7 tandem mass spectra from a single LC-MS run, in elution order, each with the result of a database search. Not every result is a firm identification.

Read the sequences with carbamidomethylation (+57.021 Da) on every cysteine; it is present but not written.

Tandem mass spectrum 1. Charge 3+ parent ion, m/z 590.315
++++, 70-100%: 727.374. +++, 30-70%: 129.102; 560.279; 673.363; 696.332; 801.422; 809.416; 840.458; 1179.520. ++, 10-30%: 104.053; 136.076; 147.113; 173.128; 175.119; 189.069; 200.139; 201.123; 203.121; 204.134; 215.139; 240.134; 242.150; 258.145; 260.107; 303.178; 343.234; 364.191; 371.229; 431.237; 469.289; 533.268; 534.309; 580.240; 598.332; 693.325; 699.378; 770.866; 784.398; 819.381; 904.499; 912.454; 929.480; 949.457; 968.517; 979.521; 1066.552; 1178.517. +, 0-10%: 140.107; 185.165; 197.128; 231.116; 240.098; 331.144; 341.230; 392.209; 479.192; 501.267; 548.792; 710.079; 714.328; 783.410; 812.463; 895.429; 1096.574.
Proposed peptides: {"RK[Propionyl]QEELQQLEQQR": "fairly confident"}
Modifications: propionylation on K2; Backbone bonds with an ion: 11 of 12; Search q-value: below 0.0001; Species: Homo sapiens
Annotation:
175.119 y1
242.150 LQ internal
303.178 y2
341.230 b2
364.191 b5 2+
392.209 y6-H2O 2+
431.237 y3
469.289 b3
548.792 b8 2+
560.279 y4
598.332 b4
673.363 y5
699.378 a5
727.374 b5
783.410 y6-H2O
784.398 y6-NH3
801.422 y6
812.463 a6
840.458 b6
912.454 y7-NH3
929.480 y7
968.517 b7
1096.574 b8

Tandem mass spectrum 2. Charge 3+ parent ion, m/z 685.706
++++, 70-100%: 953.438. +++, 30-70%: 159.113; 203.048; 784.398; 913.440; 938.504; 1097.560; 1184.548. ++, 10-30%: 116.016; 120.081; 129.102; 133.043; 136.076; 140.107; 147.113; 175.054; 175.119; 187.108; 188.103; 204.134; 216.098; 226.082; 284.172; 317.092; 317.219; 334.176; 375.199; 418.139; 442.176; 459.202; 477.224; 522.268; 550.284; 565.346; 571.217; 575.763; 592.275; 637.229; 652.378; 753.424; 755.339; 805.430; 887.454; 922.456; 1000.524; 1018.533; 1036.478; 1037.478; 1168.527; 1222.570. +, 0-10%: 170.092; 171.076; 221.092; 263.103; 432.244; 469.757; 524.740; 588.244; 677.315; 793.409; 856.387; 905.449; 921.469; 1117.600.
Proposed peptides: {"YGLIYHASLVGQTSPK[Propionyl]HK": "fairly confident"}
Modifications: propionylation on K16; Backbone bonds with an ion: 10 of 17; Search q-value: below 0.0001; Species: Homo sapiens
Annotation:
129.102 y1-H2O
136.076 Y immonium
147.113 y1
221.092 b2
284.172 y2
334.176 b3
432.244 y7-H2O 2+
459.202 YHAS internal
469.757 y8 2+
565.346 y4
652.378 y5
753.424 y6
905.449 b8
938.504 y8
1000.524 b9-H2O
1018.533 b9
1117.600 b10

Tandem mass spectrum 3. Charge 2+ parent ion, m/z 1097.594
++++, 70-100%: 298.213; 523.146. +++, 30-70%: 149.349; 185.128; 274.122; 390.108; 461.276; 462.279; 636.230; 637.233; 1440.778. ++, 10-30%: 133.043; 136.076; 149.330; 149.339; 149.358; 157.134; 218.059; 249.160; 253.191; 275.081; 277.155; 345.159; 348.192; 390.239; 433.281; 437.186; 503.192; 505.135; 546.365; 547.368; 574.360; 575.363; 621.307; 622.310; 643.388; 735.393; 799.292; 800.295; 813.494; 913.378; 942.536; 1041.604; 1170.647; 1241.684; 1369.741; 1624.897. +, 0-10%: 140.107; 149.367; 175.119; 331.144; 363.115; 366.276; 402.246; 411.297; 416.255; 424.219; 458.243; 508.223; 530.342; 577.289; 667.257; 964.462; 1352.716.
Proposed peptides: {"IAEQQK[Propionyl]AQAEVEGLGK[Propionyl]GVAR": "fairly confident"}
Modifications: propionylation on K6 and propionylation on K16; Backbone bonds with an ion: 12 of 19; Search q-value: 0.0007; Species: Homo sapiens
Annotation:
157.134 a2
175.119 y1
185.128 b2
402.246 y4
424.219 b4-H2O
643.388 y6
813.494 y8
942.536 y9
1041.604 y10
1170.647 y11
1241.684 y12
1352.716 y13-NH3
1369.741 y13
1440.778 y14
1624.897 y15

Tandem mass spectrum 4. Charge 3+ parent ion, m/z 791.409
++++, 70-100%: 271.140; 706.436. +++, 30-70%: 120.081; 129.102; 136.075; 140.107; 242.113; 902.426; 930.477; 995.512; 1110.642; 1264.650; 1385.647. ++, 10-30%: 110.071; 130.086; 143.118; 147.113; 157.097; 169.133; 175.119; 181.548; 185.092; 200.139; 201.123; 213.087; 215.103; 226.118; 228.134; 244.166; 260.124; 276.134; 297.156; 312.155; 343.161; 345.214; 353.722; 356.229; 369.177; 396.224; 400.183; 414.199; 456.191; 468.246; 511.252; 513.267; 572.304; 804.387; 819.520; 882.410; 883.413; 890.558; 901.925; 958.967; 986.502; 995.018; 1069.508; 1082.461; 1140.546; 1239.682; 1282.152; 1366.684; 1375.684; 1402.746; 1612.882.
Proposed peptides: {"VDINAPDVGVQGPDWHLK[Propionyl]MPK": "doubtful"}
Annotation:
110.071 H immonium
129.102 y1-H2O
130.086 y1-NH3
147.113 y1
215.103 b2
244.166 y2
513.267 b5
930.477 y16 2+
1264.650 y10
1375.684 y11-NH3

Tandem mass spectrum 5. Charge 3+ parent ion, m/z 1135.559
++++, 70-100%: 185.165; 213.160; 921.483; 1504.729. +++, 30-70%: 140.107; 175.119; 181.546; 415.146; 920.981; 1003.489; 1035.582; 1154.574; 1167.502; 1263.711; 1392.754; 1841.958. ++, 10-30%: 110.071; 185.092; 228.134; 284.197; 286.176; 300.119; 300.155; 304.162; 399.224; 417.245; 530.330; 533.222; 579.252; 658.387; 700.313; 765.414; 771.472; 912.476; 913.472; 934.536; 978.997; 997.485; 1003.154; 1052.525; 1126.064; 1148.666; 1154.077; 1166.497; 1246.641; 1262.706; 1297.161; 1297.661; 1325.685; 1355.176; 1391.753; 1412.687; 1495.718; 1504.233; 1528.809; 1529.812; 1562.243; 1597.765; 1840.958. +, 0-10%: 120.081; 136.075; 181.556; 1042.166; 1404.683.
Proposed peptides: {"ILLDPSDDTKGFFDPNTHENLTYLQLLER": "fairly confident"}
Modifications: none; Backbone bonds with an ion: 14 of 28; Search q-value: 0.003; Species: Homo sapiens; Specificity: one end was not made by the enzyme
Annotation:
110.071 H immonium
120.081 F immonium
136.075 Y immonium
175.119 y1
300.119 DPS internal
304.162 y2
415.146 DPSD internal
417.245 y3
530.330 y4
579.252 PNTHE internal
658.387 y5
771.472 y6
912.476 y15-NH3 2+
920.981 y15 2+
921.483 y15 2+ M+1
934.536 y7
1035.582 y8
1148.666 y9
1154.077 y19 2+
1262.706 y10
1263.711 y10 M+1
1391.753 y11
1392.754 y11 M+1
1528.809 y12
1529.812 y12 M+1
1840.958 y15

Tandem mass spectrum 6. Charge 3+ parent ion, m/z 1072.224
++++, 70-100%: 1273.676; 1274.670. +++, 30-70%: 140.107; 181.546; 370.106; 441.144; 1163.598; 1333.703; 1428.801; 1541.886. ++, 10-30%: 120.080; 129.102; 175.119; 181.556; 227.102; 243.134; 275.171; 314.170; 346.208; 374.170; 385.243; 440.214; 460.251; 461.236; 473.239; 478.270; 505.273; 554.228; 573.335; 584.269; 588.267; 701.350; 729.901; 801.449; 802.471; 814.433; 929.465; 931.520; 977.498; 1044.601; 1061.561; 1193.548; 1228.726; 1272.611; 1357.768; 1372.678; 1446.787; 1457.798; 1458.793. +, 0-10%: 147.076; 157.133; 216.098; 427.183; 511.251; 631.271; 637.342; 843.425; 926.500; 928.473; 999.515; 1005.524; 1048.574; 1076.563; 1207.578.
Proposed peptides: {"ELASQPDVDGFLVGGASLK[Propionyl]PEFVDIINAKQ picked at isotope +1": "tentative"}
Annotation:
120.080 F immonium
147.076 y1
216.098 GAS internal
243.134 b2
275.171 y2
314.170 b3
346.208 y3
374.170 PEF internal
385.243 SLK[Propionyl] internal
427.183 PDVD internal
440.214 QPDV internal
460.251 y4
473.239 PEFV internal
511.251 b5-H2O
573.335 y5
588.267 PEFVD internal
631.271 PDVDGF internal
637.342 y11 2+
701.350 PEFVDI internal
801.449 y7
1272.611 b12
1273.676 y11
1274.670 y11 M+1
1457.798 y12
1458.793 y12 M+1

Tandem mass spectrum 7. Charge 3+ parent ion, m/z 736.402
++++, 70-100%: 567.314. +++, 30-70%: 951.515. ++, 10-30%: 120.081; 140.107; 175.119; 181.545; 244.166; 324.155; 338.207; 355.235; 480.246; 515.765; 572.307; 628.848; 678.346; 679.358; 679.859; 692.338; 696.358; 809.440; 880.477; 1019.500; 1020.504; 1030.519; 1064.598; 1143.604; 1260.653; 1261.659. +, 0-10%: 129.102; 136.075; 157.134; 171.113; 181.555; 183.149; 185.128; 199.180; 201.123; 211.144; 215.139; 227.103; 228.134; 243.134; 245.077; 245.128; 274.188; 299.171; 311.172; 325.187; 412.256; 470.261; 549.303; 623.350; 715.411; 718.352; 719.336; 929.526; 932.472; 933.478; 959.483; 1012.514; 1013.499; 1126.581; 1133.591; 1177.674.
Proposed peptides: {"GLK[Propionyl]NVFDEAILAALEPPEPK": "leaning"}
Annotation:
120.081 F immonium
129.102 y1-H2O
157.134 AI-CO internal
171.113 b2
185.128 AI internal
215.139 LE-CO internal
227.103 EP internal
243.134 LE internal
244.166 y2
245.077 DE internal
299.171 K[Propionyl]N internal
324.155 EPP internal
338.207 b3-NH3
355.235 b3
412.256 LK[Propionyl]N internal
470.261 y4
480.246 b8 2+
515.765 b9 2+
549.303 y5-H2O
567.314 y5
572.307 b10 2+
628.848 b11 2+
678.346 y6-H2O
696.358 y6
715.411 b6
809.440 y7
880.477 y8
951.515 y9
959.483 b8
1012.514 b9-H2O
1013.499 b9-NH3
1030.519 b9
1064.598 y10
1126.581 b10-NH3
1143.604 b10
1177.674 y11

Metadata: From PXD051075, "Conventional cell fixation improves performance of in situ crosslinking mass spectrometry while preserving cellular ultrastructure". Species in the dataset: Escherichia coli and Homo sapiens. The sample: strain: A549; material: cells; treatment: no fixation; dose: 1 mM labeling reagent; time: 30 min labeling; medium: Ham's F-12K with 10% FBS. For digestion, trypsin was used. The measurements used Orbitrap Eclipse as the mass spectrometer and HCD for fragmentation.